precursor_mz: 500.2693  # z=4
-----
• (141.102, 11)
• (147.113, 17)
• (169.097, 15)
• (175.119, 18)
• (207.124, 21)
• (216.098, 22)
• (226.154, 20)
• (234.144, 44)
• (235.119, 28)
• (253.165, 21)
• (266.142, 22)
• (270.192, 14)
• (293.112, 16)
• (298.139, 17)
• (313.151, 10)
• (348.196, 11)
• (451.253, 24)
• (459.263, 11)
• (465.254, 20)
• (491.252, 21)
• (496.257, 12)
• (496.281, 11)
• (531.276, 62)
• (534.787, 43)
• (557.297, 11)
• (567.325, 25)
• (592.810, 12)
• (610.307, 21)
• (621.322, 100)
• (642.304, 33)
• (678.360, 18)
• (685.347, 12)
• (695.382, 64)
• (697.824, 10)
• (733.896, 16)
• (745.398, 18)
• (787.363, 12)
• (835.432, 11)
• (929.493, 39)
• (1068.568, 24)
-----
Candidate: LRPEAQPHPSAGPKPAESK via the M+1 peak
P(correct): 0.90
Runners-up: none
PTMs: none; Intensity explained: 77%; Source protein: Tight junction protein 1 (TJP1, Q07157); Position in protein: 1171-1189
Matched peaks:
147.11 y1
234.14 y2
531.28 y5
266.14 y5(2+)
1068.57 y11
534.79 y11(2+)
270.19 b2
567.33 b5
695.38 b6
348.20 b6(2+)
929.49 b8
465.25 b8(2+)
557.30 b10(2+)
592.81 b11(2+)
621.32 b12(2+)
733.90 b14(2+)
253.17 b2-NH3
175.12 b3-H2O(2+)
678.36 b6-NH3
141.10 int(PA-CO)
169.10 int(PA)
207.12 int(PH-CO)
216.10 int(SAG)
226.15 int(PK)
235.12 int(PH)
298.14 int(PEA)
313.15 int(PSAG)

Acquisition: Biological source: Homo sapiens. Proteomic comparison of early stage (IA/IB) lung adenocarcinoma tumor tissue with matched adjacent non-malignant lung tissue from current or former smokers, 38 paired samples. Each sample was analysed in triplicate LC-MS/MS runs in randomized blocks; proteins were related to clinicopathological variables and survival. The sample: material: lung tissue; clinical group: adjacent non-malignant lung tissue; method: nanoLC-MS/MS, Q Exactive Plus, data-dependent, label-free. Proteolysis: trypsin. The data were collected using HCD fragmentation.